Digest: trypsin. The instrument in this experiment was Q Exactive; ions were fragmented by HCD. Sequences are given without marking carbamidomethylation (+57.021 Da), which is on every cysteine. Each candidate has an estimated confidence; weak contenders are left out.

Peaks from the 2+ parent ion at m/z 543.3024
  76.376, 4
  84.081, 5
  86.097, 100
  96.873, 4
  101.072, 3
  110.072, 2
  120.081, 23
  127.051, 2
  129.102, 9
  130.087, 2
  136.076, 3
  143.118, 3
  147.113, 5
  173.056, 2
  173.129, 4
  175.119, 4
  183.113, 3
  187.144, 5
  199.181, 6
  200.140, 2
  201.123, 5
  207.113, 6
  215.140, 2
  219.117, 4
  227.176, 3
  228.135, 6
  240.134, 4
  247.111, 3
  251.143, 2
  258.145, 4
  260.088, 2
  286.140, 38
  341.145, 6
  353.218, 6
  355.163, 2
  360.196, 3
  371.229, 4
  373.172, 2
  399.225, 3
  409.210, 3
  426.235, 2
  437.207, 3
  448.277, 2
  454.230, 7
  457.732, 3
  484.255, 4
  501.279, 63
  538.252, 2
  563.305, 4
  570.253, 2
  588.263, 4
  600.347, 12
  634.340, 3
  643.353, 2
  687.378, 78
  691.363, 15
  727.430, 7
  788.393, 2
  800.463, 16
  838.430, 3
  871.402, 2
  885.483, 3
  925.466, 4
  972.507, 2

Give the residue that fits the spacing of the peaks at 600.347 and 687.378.
Difference 87.031, in line with serine (S) (residue mass 87.032).

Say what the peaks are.
175.119 y1 +R, 501.279 y5, 251.143 y5++, 600.347 y6 +V, 687.378 y7 +S, 800.463 y8 +I, 173.056 b2 +GD, 286.140 b3 +L, 399.225 b4 +I, 484.255 y5-NH3, 258.145 a3, 371.229 a4, 173.129 int IS-CO, 183.113 int IS-H2O, 199.181 int LI-CO, 201.123 int IS, 227.176 int LI, 86.097 imm L/I

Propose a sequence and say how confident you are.
GDLISVPAGTR
Certainty: 99%
Not ruled out: none in contention

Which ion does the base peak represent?
It is imm L/I at m/z 86.097: the immonium ion of leucine or isoleucine.

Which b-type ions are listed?
b2, b3 and b4.

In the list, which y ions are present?
y1, y5, y6, y7 and y8.

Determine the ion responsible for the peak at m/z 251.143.
The annotation at m/z 251.143 is y5++, which stands for the last 5 residues (PAGTR), charge 2+.